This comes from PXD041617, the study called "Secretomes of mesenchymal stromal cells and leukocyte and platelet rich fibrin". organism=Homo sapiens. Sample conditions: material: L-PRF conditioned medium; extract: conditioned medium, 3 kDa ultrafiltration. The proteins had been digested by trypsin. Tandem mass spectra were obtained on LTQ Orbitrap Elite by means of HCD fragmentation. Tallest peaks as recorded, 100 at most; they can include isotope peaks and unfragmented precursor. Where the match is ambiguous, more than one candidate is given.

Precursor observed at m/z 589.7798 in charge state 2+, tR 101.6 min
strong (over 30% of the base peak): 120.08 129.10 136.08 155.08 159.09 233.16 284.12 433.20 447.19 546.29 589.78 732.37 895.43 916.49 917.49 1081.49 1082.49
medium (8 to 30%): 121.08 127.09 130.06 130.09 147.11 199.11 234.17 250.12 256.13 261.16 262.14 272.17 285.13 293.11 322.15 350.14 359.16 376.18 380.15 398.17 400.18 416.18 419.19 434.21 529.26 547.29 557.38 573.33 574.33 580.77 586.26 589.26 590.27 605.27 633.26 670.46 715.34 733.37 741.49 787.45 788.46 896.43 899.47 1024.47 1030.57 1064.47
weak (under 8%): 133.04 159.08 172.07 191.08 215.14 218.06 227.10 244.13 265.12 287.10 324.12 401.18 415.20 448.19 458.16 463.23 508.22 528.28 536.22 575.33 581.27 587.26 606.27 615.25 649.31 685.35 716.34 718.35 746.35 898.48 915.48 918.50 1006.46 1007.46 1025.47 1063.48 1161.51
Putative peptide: PGEYWLGNDK
How sure: 99%
Mods: none | Elemental formula: C54H75N13O17 | Precursor error: +3.9 ppm | Bond coverage: 9 of 9 | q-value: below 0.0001 | Protein: Fibrinogen beta chain (FGB, P02675) | Position in protein: 319-328 | Taxon: Homo sapiens
Peak assignments: y1 = 147.11; y2 = 262.14; y3 = 376.18; y4 = 433.20; y5 = 546.29; y6 = 732.37; y7 = 895.43; y8 = 1024.47; y9 = 1081.49; b2 = 155.08; b3 = 284.12; b4 = 447.19; b5 = 633.26; b6 = 746.35; y1-18 = 129.10; y1-17 = 130.09; y2-18 = 244.13; y3-17 = 359.16; y4-18 = 415.20; y4-17 = 416.18; y5-18 = 528.28; y5-17 = 529.26; y6-17 = 715.34; y8-18 = 1006.46; y9-18 = 1063.48; y9-17 = 1064.47; b5-18 = 615.25; a2 = 127.09; a3 = 256.13; a4 = 419.19; a5 = 605.27; a6 = 718.35; precursor-18^2 = 580.77; precursor^2 = 589.78; internal GN = 172.07; internal EY-28 = 265.12; internal EY = 293.11; internal LGND = 400.18; internal YWL = 463.23; internal GEYW = 536.22; imm(Y) = 136.08; imm(W) = 159.09; b3 isotope = 285.13; y4 isotope = 434.21; b4 isotope = 448.19; y5 isotope = 547.29; precursor-18^2 isotope = 581.27; a5 isotope = 606.27; y6-17 isotope = 716.34; y6 isotope = 733.37; y7 isotope = 896.43; y8 isotope = 1025.47; y9 isotope = 1082.49